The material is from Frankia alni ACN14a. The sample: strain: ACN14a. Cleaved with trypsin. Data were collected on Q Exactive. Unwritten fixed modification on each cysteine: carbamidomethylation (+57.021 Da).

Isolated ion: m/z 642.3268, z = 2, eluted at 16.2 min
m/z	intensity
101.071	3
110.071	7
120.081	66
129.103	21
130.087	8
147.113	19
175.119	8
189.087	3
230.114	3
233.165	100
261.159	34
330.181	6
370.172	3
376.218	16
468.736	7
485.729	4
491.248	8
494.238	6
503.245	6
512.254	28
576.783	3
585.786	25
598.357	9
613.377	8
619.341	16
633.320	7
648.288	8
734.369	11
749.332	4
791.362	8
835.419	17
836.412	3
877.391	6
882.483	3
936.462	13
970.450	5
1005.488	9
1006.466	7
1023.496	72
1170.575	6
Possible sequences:
#1 LFSTTDKDTQK | 99%
Modified residues: none | Molecular formula: C55H90N14O21 | Precursor error: -1.1 ppm | Intensity explained: 86% | Bonds covered: 9 of 10 | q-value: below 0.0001 | Stretches of unproven order: T9-Q10
Interpreted peaks:
a2 233.165
y9 1023.496
Imm-F 120.081
b2 261.159
y9^2+ 512.254
y10^2+ 585.786
y1-H2O 129.103
y1 147.113
y7 835.419
y3 376.218
y5 619.341
y8 936.462
y6 734.369
y9-H2O 1005.488
y1-NH3 130.087
y4 491.248
y9-NH3 1006.466
y8^2+ 468.736
p-H2O^2+ 633.320
y9-H2O^2+ 503.245
b3-H2O 330.181
y10 1170.575
int(TQ) 230.114
Imm-Q 101.071
y10-H2O^2+ 576.783
int(ST) 189.087